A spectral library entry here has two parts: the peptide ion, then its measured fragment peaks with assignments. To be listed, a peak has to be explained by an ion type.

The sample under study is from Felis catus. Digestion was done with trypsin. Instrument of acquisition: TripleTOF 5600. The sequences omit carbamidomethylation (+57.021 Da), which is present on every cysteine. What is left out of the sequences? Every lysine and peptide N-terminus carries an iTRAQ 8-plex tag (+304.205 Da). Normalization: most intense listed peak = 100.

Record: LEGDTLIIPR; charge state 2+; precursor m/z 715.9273
175.120 = 32 <y(1)>
272.172 = 21 <y(2)>
305.211 = 23 <tag ion>
390.299 = 15 <a(1)>
418.288 = 74 <b(1)>
712.471 = 18 <y(6)>
884.523 = 18 <y(8)>
1013.553 = 100 <y(9)>
Chance of being right: 99%